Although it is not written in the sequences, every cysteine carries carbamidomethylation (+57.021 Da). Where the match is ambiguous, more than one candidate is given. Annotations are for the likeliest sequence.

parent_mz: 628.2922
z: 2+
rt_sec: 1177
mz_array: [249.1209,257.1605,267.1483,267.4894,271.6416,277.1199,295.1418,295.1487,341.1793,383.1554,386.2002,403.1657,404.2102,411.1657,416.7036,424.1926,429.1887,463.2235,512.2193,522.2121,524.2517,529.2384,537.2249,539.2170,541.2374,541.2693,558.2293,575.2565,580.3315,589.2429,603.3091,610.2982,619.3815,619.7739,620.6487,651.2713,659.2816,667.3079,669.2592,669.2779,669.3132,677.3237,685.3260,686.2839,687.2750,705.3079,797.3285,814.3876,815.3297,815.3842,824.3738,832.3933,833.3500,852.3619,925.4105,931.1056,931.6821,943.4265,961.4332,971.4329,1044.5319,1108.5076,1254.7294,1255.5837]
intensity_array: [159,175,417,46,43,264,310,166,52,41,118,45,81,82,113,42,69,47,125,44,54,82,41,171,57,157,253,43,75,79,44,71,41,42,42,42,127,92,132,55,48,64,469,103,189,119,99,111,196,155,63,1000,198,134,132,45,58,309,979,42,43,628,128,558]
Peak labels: 404.2102 (y3 +EQK), 541.2693 (y4 +H), 685.3260 (y6 +GS), 832.3933 (y7 +F), 416.7036 (y7++), 961.4332 (y8 +E), 1108.5076 (y9 +F), 295.1418 (b2 +FF), 424.1926 (b3 +E), 852.3619 (b7), 257.1605 (y2-H2O), 386.2002 (y3-H2O), 524.2517 (y4-NH3), 610.2982 (y5-H2O), 667.3079 (y6-H2O), 814.3876 (y7-H2O), 815.3842 (y7-NH3), 943.4265 (y8-H2O), 267.1483 (a2), 824.3738 (a7), 619.7739 (precursor-NH3++), 249.1209 (int(FE-CO)), 277.1199 (int(FE)), 429.1887 (int(FGSH))
Ranked matches:
- FFEFGSHEQK, 0.99
PTMs: none; Explained intensity: 60%; Bond coverage: 6 of 9; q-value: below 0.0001; Species: Mus musculus; Order taken from the database: G5-S6, E8-K10

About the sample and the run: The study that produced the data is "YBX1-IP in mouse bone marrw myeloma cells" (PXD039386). The biological material was derived from Mus musculus. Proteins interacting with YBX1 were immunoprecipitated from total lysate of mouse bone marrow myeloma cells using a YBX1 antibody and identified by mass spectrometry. Sample details: material: bone marrow myeloma cells; treatment: immunoprecipitation with anti-YBX1 antibody; extract: YBX1 immunoprecipitate, in-gel trypsin digest. Proteolysis: trypsin. Instrument used: Q Exactive HF. Fragmentation used: CID.